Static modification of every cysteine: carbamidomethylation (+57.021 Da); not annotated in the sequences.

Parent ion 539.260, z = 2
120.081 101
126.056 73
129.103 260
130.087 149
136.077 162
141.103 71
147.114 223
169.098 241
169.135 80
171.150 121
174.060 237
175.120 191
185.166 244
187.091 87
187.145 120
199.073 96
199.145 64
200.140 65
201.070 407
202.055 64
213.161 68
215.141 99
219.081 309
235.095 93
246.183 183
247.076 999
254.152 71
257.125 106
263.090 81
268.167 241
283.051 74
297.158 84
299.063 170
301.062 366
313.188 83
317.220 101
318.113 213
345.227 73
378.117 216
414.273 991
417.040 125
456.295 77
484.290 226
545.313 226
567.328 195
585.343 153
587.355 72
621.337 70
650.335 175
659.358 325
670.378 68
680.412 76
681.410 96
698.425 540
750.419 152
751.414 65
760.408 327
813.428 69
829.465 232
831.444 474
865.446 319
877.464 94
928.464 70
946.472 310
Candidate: MDATNMPAVK
Confidence: 99%
Not ruled out: nothing close
Molecular formula: C44H76N12O15S2; Monoisotopic mass: 1076.4995 Da; Intensity explained: 47%; Cleavages seen: 9 of 9; Protein match: Squalene synthase (FDFT1, P37268); Location: 326-335; Order not fixed by the main ion series: none
Fragment assignments:
129.103,y1-H2O+
130.087,y1-NH3+
141.103,int. PA-CO
147.114,y1+
169.098,int. PA
219.081,a2+
246.183,y2+
247.076,b2+
268.167,int. PAV
317.220,y3+
318.113,b3+
414.273,y4+
545.313,y5+
659.358,y6+
760.408,y7+
813.428,y8-H2O+
831.444,y8+
928.464,y9-H2O+
946.472,y9+

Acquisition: The sample derives from Homo sapiens. Fragmentation: HCD.